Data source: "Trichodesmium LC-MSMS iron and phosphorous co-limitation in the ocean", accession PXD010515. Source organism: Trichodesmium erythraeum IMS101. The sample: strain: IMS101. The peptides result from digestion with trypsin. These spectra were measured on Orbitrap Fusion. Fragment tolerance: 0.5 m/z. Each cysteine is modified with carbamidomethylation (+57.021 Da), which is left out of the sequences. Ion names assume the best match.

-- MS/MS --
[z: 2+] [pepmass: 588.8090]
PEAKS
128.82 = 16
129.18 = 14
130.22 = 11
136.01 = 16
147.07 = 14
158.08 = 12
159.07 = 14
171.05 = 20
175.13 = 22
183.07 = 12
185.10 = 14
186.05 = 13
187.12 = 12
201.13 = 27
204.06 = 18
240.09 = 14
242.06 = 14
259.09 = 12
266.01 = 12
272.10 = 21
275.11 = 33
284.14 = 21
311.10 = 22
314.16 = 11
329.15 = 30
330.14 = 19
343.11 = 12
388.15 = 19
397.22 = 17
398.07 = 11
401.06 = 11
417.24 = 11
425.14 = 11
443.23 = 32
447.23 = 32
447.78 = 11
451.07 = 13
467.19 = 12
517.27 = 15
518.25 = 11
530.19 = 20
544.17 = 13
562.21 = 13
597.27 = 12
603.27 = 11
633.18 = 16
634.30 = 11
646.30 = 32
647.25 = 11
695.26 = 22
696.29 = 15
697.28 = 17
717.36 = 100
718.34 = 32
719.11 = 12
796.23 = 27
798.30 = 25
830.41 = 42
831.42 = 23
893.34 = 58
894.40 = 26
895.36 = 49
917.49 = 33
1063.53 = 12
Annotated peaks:
147.07 y1 +K
204.06 y2 +G
275.11 y3 +A
388.15 y4 +I
517.27 y5 +E
646.30 y6 +E
717.36 y7 +A
830.41 y8 +I
917.49 y9 +S
159.07 b2 +AS
242.06 b3-H2O
329.15 b4-H2O
647.25 y6+i
718.34 y7+i
831.42 y8+i
Top hit: ASTSIAEEIAGK [firm]
Formula: C49H85N13O20
Mass error: +0.1 ppm
Share of listed intensity explained: 33%
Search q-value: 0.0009
Protein match: DUF3134 domain-containing protein (Tery_4590, Q10W08)
Neutral mass: 1175.603 Da
Cleavage: one end was not made by the enzyme
Order taken from the database: A1-S2